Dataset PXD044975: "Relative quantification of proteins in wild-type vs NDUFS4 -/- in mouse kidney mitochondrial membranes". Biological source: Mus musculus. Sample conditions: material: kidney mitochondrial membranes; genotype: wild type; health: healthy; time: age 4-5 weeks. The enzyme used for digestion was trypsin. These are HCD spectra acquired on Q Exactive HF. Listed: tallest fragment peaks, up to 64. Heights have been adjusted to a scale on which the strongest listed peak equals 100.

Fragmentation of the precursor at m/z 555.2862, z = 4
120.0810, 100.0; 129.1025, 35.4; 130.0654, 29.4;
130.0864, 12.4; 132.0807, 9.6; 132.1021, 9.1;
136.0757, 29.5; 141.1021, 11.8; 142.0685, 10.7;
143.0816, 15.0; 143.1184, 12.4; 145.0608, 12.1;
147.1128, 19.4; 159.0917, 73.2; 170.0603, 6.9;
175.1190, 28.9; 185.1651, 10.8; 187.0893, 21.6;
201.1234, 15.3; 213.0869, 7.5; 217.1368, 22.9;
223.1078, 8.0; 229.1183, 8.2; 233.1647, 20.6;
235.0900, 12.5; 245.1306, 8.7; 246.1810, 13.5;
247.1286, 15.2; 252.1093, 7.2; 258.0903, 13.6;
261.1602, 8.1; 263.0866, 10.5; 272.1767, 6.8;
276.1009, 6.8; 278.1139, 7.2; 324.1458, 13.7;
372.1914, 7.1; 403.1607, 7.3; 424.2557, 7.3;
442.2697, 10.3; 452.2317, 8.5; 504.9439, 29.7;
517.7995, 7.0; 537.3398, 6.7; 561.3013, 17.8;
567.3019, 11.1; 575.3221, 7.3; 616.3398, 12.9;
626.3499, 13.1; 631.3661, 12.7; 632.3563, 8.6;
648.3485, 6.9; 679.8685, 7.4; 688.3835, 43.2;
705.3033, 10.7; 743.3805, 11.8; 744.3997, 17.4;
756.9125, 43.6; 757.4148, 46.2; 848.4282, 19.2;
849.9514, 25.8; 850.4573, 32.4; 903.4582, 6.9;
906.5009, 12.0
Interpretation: GSMMLWHNLNYWQLLRR
Match confidence: 99%
Also possible: none
Modified residues: none | Calculated mass: 2217.1088 Da | Cleavages seen: 9 of 16 | Protein: Peroxisomal carnitine O-octanoyltransferase (Crot, Q9DC50) | Position in protein: 125-141 | Measured neutral mass: 2217.116 Da | Order not shown by the fragments: G1-S2, L9-N10, Y11-R16
What each peak is: 159.0917 = Imm-W, 757.4148 = y11^2 isotope, 756.9125 = y11^2, 688.3835 = y10^2, 850.4573 = y12^2 isotope, 504.9439 = y11^3, 136.0757 = Imm-Y, 175.1190 = y1, 849.9514 = y12^2, 258.0903 = b3-H2O, 631.3661 = y9^2, 145.0608 = b2, 906.5009 = y13^2, 679.8685 = y10-NH3^2, 517.7995 = y7^2, 648.3485 = y14^3, 276.1009 = b3